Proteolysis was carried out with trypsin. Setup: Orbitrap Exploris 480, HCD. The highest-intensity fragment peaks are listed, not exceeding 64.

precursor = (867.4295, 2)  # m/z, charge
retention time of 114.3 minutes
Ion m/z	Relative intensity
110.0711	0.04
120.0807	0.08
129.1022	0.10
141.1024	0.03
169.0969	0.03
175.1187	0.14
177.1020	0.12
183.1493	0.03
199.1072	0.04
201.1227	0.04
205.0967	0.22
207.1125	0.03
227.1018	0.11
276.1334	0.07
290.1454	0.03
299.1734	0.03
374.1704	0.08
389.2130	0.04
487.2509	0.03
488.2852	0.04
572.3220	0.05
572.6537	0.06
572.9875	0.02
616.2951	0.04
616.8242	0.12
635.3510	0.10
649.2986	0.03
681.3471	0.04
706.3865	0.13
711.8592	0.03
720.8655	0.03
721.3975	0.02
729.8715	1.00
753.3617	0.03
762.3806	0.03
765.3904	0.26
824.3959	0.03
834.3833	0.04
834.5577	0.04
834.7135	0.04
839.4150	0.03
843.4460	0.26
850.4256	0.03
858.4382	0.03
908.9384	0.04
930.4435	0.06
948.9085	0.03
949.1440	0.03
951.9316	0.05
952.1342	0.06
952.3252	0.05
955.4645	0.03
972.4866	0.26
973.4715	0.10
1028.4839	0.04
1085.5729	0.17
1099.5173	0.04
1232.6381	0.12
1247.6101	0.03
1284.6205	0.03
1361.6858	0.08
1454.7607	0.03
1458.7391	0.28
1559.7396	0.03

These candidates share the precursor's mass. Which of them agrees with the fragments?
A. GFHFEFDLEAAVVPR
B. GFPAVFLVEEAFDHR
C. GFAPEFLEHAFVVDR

Candidate C, GFAPEFLEHAFVVDR. Totals of matched b and y ions: 4 for A, 6 for B and 23 for C.

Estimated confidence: probable
Ions assigned: 729.8715 [y12²⁺]; 1458.7391 [y12]; 765.3904 [y13²⁺]; 972.4866 [y8]; 843.4460 [y7]; 205.0967 [b2]; 1085.5729 [y9]; 175.1187 [y1]; 706.3865 [y6]; 616.8242 [y10²⁺]; 1232.6381 [y10]; 177.1020 [a2]; 227.1018 [int. PE]; 635.3510 [y5]; 374.1704 [int. PEF]; 1361.6858 [y11]; 120.0807 [imm(F)]; 276.1334 [b3]; 389.2130 [y3]; 488.2852 [y4]; 199.1072 [int. PE-CO]; 110.0711 [imm(H)]; 1099.5173 [b10]; 1028.4839 [b9]; 616.2951 [int. PEFLE]; 681.3471 [y11²⁺]; 141.1024 [int. AP-CO]; 649.2986 [b6]; 290.1454 [y2]; 858.4382 [precursor-H2O²⁺]; 955.4645 [y8-NH3]; 1559.7396 [b14]; 487.2509 [int. PEFL]; 720.8655 [y12-H2O²⁺]; 169.0969 [int. AP]; 762.3806 [b7]